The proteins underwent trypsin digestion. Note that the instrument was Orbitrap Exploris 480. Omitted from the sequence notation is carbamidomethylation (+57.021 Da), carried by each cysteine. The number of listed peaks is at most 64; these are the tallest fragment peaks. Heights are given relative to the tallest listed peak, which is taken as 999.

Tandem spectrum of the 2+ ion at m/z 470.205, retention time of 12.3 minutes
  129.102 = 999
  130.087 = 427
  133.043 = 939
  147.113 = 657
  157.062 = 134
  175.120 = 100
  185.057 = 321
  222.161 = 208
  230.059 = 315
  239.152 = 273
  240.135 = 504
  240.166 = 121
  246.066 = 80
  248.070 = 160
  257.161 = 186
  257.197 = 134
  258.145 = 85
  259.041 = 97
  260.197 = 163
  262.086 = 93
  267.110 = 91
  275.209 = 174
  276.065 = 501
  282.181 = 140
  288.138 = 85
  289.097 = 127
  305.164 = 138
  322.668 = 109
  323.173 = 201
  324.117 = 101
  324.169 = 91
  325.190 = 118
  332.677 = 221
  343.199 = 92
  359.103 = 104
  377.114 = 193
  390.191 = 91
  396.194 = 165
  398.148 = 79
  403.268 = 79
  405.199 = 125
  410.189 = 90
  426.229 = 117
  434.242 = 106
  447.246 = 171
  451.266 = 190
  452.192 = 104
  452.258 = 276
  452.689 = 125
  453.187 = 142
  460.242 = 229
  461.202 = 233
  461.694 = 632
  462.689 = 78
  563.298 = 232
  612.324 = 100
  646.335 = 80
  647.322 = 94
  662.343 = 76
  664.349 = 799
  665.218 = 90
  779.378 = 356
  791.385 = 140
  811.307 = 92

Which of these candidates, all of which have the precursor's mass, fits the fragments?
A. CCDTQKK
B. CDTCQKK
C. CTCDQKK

B, peptide CDTCQKK.

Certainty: very strong
Peak labels: 147.113 [y1] | 275.209 [y2] | 403.268 [y3] | 563.298 [y4] | 664.349 [y5] | 332.677 [y5^2] | 779.378 [y6] | 390.191 [y6^2] | 276.065 [b2] | 377.114 [b3] | 129.102 [y1-18] | 130.087 [y1-17] | 257.197 [y2-18] | 646.335 [y5-18] | 647.322 [y5-17] | 359.103 [b3-18] | 133.043 [a1] | 248.070 [a2] | 461.202 [precursor-18^2] | 461.694 [precursor-17^2] | 257.161 [internal QK] | 262.086 [internal TC] | 289.097 [internal CQ]